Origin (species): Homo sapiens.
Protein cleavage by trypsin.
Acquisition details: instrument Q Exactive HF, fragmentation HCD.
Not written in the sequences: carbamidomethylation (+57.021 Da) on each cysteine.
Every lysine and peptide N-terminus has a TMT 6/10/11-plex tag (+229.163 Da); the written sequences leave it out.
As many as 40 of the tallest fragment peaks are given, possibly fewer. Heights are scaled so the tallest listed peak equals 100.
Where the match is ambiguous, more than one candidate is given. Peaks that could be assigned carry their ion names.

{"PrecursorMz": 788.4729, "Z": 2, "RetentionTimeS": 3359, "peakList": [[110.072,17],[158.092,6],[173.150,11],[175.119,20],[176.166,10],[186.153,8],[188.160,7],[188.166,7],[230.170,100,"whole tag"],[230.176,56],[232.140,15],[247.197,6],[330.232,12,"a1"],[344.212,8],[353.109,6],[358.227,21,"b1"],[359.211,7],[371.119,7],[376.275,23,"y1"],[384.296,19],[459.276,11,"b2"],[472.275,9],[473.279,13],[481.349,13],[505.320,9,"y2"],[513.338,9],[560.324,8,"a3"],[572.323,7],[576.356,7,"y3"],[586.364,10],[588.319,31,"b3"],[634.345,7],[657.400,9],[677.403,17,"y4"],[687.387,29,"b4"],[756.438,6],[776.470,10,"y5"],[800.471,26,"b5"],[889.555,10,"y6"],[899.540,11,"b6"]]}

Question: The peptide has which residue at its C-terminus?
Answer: Lysine [K].

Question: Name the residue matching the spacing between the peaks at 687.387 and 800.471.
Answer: Gap: 113.084 | Match: leucine or isoleucine (L/I) | Residue mass: 113.084

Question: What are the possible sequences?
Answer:
- QTEVLVTAEK, probability 99%

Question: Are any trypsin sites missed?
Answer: Zero.

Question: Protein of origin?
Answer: Protein angel homolog 2 (ANGEL2, Q5VTE6), residues 431 to 440.

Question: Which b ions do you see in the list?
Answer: b1, b2, b3, b4, b5 and b6.